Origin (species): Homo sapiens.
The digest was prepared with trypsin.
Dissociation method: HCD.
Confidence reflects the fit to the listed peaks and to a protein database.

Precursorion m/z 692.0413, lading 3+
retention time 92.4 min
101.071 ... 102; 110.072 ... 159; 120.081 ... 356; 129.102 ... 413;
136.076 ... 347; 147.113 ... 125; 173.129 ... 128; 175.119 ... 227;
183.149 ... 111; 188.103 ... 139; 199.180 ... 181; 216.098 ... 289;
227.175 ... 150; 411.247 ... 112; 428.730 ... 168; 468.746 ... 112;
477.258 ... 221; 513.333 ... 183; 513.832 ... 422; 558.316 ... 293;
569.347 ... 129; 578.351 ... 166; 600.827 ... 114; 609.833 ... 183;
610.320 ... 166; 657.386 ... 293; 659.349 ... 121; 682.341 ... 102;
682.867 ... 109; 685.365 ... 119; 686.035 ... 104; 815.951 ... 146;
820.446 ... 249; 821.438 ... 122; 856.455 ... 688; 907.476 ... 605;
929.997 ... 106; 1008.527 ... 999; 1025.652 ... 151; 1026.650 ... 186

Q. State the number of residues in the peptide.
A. 18 residues in total.

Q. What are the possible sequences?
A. NTDIKGLNPLTSYVFHVR
ID confidence: 0.99

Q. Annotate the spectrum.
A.
1008.527 → y8
856.455 → b8
907.476 → y7
120.081 → F immonium
136.076 → Y immonium
558.316 → y4
657.386 → y5
216.098 → b2
820.446 → y6
175.119 → y1
477.258 → b9^2+
609.833 → y10^2+
428.730 → b8^2+
110.072 → H immonium
815.951 → y14^2+
188.103 → a2
600.827 → y10-18^2+
468.746 → b9-17^2+
411.247 → y3
686.035 → precursor-18^3+

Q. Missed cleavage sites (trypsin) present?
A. The peptide has 1, after K5.

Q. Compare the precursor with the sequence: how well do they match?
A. Referenced to the computed m/z of 692.0409, the error is +0.6 ppm.